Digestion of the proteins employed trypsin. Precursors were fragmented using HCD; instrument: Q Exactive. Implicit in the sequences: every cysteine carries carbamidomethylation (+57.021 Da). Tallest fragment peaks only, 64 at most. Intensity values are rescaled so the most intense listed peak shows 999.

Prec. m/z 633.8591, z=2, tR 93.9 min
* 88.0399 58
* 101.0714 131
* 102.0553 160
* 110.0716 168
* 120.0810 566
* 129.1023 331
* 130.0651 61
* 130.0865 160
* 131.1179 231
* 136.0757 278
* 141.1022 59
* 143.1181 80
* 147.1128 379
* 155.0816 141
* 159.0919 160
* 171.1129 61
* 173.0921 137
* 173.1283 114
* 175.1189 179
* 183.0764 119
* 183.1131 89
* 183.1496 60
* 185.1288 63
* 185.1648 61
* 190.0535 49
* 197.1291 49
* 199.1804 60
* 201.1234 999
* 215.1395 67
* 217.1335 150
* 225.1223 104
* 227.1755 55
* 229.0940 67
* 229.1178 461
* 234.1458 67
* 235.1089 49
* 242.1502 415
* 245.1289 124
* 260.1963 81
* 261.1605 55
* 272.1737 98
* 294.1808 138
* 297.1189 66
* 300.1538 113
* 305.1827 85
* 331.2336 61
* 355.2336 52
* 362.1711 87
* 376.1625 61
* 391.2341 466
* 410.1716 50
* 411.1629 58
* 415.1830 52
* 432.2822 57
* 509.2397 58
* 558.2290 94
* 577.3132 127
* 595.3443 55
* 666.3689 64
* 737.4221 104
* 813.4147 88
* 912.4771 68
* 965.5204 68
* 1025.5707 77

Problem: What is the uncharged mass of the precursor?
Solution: Neutral mass = 2 × (m/z − 1.00728) = 1265.704 Da.

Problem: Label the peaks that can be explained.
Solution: immonium D (88.0399) | immonium Q (101.0714) | immonium F (120.0810) | y1-H2O (129.1023) | y1-NH3 (130.0865) | y1 (147.1128) | b2-NH3 (225.1223) | y2 (234.1458) | b2 (242.1502) | y3 (305.1827) | b3 (355.2336) | internal VFD (362.1711) | internal FDF (410.1716) | internal VFDF (509.2397) | y10²⁺ (577.3132) | y7 (813.4147) | y8 (912.4771) | y9 (1025.5707)

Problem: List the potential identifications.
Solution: LQIVFDFVASK
Est. probability: 99%
Probable co-eluting peptide: DLADLAAYTALK/2 at m/z 632.85, with b2 (229.1178) | y2 (260.1963) | b3 (300.1538) | y3 (331.2336) | b4 (415.1830) | y4 (432.2822) | y5 (595.3443) | y7 (737.4221)